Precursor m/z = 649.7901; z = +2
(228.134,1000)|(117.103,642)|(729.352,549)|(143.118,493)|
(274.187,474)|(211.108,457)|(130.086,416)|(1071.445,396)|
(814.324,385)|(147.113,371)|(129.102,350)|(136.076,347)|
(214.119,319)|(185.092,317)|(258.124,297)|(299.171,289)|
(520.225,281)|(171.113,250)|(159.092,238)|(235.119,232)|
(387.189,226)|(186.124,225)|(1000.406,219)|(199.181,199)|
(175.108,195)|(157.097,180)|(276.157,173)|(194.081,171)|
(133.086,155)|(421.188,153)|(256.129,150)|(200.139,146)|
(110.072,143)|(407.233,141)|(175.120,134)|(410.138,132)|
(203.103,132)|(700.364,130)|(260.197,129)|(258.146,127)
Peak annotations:
| m/z | ion |
|---|---|
| 129.102 | y1-H2O |
| 130.086 | y1-NH3 |
| 136.076 | immonium Y |
| 147.113 | y1 |
| 159.092 | immonium W |
| 200.139 | a2 |
| 211.108 | b2-NH3 |
| 228.134 | b2 |
| 258.124 | int(AW) |
| 258.146 | y2-H2O |
| 276.157 | y2 |
| 299.171 | b3 |
| 387.189 | y3-H2O |
| 410.138 | int(YMD) |
| 421.188 | int(AWY) |
| 520.225 | y4 |
| 814.324 | y6 |
| 1000.406 | y7 |
| 1071.445 | y8 |
Call: VQAWYMDEEK
Estimated probability: 0.99
Could also be: none
Formula: C58H83N13O19S; Theoretical neutral mass: 1297.5649 Da; Backbone bonds with an ion: 6 of 9; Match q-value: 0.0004; Precursor neutral mass: 1297.566 Da; Order not fixed by the main ion series: V1-Q2, Y5-M6, D7-E8

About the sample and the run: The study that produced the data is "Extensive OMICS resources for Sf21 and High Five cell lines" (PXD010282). The study's record names Spodoptera frugiperda and Trichoplusia ni. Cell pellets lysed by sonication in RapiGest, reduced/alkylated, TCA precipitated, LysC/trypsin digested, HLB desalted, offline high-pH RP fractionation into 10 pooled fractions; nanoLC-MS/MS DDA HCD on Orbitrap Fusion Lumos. Experimental condition: strain: Sf21; material: cells; extract: tryptic peptides, high pH reversed-phase prefractionated; method: MaxQuant Andromeda peak list, HCD FTMS. Enzyme used for proteolysis: trypsin. Peaks come from MaxQuant's processed lists, in which most multiply charged fragments are given as 1+.